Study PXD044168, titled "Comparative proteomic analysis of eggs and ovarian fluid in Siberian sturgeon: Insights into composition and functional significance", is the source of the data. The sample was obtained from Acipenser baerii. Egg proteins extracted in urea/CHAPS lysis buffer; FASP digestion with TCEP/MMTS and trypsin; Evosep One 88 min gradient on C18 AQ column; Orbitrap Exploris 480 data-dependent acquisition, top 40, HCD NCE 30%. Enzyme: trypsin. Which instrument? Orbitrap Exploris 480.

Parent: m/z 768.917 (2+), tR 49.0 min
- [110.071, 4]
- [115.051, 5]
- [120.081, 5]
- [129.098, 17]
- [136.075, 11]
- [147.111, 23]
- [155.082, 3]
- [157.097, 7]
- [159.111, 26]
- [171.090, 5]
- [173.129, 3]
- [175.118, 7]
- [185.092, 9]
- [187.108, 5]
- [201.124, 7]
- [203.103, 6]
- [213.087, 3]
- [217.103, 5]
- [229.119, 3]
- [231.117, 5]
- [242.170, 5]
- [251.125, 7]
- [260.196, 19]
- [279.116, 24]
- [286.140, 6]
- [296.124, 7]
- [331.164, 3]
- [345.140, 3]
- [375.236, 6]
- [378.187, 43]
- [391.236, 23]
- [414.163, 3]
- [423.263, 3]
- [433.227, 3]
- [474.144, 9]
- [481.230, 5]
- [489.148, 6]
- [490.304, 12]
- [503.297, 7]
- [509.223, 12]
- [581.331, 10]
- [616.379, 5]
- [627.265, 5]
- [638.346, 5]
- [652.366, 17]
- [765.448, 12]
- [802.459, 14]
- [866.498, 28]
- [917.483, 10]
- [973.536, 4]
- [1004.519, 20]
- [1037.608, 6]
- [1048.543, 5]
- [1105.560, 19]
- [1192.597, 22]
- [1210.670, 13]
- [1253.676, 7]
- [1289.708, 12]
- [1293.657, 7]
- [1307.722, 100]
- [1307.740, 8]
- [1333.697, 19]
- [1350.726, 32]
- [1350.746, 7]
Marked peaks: 147.111 is y1 +K, 260.196 is y2 +I, 423.263 is y3 +Y, 581.331 is y5 +SA, 652.366 is y6 +A, 765.448 is y7 +L, 866.498 is y8 +T, 1037.608 is y9 +K[Carbamyl], 1253.676 is y11 +SE, 1350.726 is y12 +P, 187.108 is b2 +SV, 1333.697 is y12-NH3, 378.187 is b7-NH3++, 159.111 is a2, 136.075 is immonium Y
Best candidate: SVPSEK[Carbamyl]TLASAYIK
Confidence: very likely
Molecular formula: C68H113N17O23
Theoretical neutral mass: 1535.8195 Da
Backbone bonds with an ion: 10 of 13
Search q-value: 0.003
Measured neutral mass: 1535.819 Da
Stretches of unproven order: S1-V2, S4-E5, S10-A11